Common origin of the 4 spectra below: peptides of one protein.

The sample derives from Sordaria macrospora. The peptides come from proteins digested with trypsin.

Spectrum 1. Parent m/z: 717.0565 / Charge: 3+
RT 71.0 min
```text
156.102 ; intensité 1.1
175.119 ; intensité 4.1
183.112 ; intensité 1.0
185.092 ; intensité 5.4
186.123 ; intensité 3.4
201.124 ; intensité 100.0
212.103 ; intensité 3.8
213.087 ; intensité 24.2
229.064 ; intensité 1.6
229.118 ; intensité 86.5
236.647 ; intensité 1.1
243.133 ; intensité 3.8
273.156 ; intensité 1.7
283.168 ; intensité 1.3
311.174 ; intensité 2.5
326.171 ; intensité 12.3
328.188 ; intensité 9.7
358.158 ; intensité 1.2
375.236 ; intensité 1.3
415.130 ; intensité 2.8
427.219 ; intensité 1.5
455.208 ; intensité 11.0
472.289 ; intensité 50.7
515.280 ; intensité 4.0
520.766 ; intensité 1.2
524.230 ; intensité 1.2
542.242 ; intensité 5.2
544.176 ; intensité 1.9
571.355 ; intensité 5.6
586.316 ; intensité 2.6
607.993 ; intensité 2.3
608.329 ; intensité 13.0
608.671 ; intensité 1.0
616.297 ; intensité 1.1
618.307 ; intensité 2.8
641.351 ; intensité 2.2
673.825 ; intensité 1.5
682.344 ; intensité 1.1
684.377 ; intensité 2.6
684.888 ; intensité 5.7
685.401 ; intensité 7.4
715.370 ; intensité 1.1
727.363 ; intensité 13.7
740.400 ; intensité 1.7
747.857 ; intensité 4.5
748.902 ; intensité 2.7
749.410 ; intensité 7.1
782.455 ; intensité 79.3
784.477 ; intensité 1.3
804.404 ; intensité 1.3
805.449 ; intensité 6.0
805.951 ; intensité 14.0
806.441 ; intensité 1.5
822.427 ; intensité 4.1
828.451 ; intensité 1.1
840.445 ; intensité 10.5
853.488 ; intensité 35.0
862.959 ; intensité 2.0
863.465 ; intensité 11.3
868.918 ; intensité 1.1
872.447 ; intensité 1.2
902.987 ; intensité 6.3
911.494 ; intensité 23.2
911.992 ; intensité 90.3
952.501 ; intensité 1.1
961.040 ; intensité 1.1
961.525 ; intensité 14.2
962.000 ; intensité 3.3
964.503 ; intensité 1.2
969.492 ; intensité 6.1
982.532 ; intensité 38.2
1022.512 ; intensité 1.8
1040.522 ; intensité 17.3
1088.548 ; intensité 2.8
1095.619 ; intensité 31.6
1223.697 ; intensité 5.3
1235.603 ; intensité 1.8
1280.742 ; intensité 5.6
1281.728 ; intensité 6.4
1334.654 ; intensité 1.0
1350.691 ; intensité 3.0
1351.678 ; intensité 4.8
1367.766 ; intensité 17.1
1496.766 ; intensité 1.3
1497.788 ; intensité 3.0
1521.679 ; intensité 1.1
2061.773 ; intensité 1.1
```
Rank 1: DIVPDLESGKIEAPNVPSLR
Match confidence: 0.99
Fragment ions: {"175.119": "y1", "375.236": "y3", "472.289": "y4", "236.647": "y4^2", "571.355": "y5", "685.401": "y6", "782.455": "y7", "853.488": "y8", "982.532": "y9", "1095.619": "y10", "1223.697": "y11", "1280.742": "y12", "1367.766": "y13", "684.377": "y13^2", "748.902": "y14^2", "805.449": "y15^2", "862.959": "y16^2", "911.494": "y17^2", "607.993": "y17^3", "229.118": "b2", "328.188": "b3", "740.400": "y14-NH3^2", "902.987": "y17-NH3^2", "952.501": "y18-NH3^2", "1350.691": "b13-NH3", "201.124": "a2", "185.092": "internal PS", "186.123": "internal GK", "212.103": "internal PN", "213.087": "internal PD", "243.133": "internal LE", "273.156": "internal SGK", "311.174": "internal PNV", "326.171": "internal PDL", "358.158": "internal DLE", "542.242": "internal PDLES"}

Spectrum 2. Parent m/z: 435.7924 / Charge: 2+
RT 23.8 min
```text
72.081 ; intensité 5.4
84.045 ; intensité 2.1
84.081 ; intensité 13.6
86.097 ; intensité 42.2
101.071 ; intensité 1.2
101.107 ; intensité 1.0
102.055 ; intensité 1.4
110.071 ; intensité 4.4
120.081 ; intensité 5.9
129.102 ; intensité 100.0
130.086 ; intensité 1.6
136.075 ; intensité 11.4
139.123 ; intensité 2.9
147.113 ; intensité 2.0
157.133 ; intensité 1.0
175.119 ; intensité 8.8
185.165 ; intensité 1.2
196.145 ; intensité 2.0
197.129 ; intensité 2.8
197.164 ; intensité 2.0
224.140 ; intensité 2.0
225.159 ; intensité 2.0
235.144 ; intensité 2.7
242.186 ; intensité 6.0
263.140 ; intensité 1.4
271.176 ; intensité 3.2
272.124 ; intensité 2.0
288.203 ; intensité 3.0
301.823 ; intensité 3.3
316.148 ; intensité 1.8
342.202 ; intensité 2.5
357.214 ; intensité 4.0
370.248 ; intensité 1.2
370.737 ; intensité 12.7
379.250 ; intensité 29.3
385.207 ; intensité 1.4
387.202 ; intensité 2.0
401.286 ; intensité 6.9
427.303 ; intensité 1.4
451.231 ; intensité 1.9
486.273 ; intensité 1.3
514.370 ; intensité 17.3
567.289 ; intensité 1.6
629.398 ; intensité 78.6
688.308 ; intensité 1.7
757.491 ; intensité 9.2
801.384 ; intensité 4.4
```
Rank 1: IKDLIIR
Match confidence: 0.99
Fragment ions: {"175.119": "y1", "288.203": "y2", "401.286": "y3", "514.370": "y4", "629.398": "y5", "757.491": "y6", "379.250": "y6^2", "242.186": "b2", "357.214": "b3", "271.176": "y2-NH3", "370.248": "y6-H2O^2", "370.737": "y6-NH3^2", "225.159": "b2-NH3", "342.202": "internal DLI", "84.081": "immonium K-NH3", "86.097": "immonium L/I", "101.107": "immonium K"}

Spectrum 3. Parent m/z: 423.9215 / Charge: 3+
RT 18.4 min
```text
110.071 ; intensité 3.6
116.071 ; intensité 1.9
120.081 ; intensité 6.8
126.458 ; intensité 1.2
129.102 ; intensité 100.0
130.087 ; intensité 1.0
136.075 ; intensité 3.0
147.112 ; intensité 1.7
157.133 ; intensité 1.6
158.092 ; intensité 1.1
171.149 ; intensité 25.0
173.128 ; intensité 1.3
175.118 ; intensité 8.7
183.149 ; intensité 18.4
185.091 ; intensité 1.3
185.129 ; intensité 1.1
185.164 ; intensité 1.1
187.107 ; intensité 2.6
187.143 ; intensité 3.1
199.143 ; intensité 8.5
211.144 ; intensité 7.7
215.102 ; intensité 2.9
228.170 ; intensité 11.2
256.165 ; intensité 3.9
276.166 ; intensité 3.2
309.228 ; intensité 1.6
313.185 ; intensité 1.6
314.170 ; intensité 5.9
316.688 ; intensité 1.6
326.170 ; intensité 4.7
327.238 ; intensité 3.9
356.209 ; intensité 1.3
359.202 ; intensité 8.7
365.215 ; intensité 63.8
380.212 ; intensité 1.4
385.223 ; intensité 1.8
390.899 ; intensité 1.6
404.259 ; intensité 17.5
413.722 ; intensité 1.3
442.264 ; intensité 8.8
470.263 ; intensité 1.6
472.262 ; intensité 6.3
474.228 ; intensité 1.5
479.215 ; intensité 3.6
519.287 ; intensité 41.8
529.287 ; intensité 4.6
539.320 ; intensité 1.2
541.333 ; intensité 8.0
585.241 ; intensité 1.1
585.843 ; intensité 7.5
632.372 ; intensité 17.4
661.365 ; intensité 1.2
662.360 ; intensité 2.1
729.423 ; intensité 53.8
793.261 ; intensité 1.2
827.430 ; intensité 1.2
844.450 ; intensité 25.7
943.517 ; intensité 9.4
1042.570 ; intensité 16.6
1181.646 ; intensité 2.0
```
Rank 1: VKVVDPLDKTR
Match confidence: 0.99
Fragment ions: {"175.118": "y1", "276.166": "y2", "404.259": "y3", "519.287": "y4", "632.372": "y5", "316.688": "y5^2", "729.423": "y6", "365.215": "y6^2", "844.450": "y7", "943.517": "y8", "472.262": "y8^2", "585.843": "y10^2", "390.899": "y10^3", "228.170": "b2", "327.238": "b3", "541.333": "b5", "158.092": "y1-NH3", "356.209": "y6-H2O^2", "827.430": "y7-NH3", "413.722": "y7-H2O^2", "211.144": "b2-NH3", "309.228": "b3-H2O", "539.320": "b10-H2O^2", "171.149": "internal VV-CO", "187.107": "internal VD-CO", "199.143": "internal VV", "215.102": "internal VD", "314.170": "internal VVD", "326.170": "internal DPL", "442.264": "internal KVVD"}

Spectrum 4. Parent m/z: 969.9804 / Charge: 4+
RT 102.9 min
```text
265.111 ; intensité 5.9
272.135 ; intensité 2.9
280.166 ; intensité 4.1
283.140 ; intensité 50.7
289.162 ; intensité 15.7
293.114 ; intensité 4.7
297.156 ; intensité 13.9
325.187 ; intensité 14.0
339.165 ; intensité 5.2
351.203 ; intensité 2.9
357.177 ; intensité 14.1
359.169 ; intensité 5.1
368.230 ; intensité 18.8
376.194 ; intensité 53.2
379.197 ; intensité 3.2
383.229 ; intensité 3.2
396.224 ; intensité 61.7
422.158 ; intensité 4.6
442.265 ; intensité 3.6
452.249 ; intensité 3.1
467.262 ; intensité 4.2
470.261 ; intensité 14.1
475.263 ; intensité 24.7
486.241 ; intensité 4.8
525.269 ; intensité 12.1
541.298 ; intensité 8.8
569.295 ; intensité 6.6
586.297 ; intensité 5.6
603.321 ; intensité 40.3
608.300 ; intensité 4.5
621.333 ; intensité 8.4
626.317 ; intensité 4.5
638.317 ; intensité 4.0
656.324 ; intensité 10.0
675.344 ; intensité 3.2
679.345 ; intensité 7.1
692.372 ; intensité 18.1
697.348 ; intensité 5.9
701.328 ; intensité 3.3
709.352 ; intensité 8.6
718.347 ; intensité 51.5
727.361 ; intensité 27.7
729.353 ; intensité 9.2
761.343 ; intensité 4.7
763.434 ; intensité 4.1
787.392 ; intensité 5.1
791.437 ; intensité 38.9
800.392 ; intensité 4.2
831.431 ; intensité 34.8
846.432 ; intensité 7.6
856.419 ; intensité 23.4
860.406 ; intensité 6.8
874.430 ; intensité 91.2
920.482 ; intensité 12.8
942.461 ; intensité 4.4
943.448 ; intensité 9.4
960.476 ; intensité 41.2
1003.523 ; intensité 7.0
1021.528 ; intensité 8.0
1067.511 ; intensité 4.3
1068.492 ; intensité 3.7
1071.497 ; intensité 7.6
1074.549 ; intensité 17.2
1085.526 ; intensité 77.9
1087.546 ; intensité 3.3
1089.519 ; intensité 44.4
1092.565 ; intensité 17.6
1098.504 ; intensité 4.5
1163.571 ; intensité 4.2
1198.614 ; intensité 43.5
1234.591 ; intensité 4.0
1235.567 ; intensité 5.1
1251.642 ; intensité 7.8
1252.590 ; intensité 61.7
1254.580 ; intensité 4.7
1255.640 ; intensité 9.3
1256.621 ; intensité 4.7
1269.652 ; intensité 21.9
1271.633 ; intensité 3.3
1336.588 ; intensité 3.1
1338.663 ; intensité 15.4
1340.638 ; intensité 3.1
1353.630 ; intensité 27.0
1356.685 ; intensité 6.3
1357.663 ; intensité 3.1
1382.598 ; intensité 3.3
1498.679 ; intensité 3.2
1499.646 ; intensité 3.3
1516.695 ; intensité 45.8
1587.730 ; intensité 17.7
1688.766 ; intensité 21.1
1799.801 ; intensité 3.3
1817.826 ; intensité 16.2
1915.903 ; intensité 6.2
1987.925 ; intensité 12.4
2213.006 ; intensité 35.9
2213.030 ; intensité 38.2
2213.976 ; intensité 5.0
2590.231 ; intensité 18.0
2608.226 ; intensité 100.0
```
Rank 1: SPTAIADAFPNLAPGQLPQAVETAYTYEELDQVSNR
Match confidence: 0.99
Fragment ions: {"289.162": "y2", "376.194": "y3", "475.263": "y4", "603.321": "y5", "718.347": "y6", "831.431": "y7", "960.476": "y8", "1089.519": "y9", "1252.590": "y10", "1353.630": "y11", "1516.695": "y12", "1587.730": "y13", "1688.766": "y14", "1817.826": "y15", "1987.925": "y17", "2213.030": "y19", "1163.571": "y20^2", "357.177": "b4", "470.261": "b5", "541.298": "b6", "656.324": "b7", "727.361": "b8", "874.430": "b9", "1085.526": "b11", "1198.614": "b12", "1269.652": "b13", "272.135": "y2-NH3", "359.169": "y3-NH3", "586.297": "y5-NH3", "701.328": "y6-NH3", "942.461": "y8-H2O", "943.448": "y8-NH3", "1071.497": "y9-H2O", "1498.679": "y12-H2O", "1799.801": "y15-H2O", "1098.504": "y19-NH3^2", "2590.231": "y23-H2O", "339.165": "b4-H2O", "452.249": "b5-H2O", "638.317": "b7-H2O", "709.352": "b8-H2O", "856.419": "b9-H2O", "1067.511": "b11-H2O", "1068.492": "b11-NH3", "1251.642": "b13-H2O", "442.265": "a5", "846.432": "a9", "283.140": "internal PGQ", "293.114": "internal YE", "297.156": "internal PQA", "325.187": "internal PNL", "383.229": "internal PTAI", "396.224": "internal PNLA", "422.158": "internal YEE", "467.262": "internal QLPQ", "525.269": "internal PQAVE", "569.295": "internal PTAIAD", "621.333": "internal PGQLPQ", "626.317": "internal PQAVET"}

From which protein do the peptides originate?
Uncharacterized protein (SMACR_01296, A0A8S8ZXU3).

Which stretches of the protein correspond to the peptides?
SPTAIADAFPNLAPGQLPQAVETAYTYEELDQVSNR (87-122), DIVPDLESGKIEAPNVPSLR (210-229), VKVVDPLDKTR (473-483), IKDLIIR (551-557).

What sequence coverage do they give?
Covered residues: 74/688 (11%).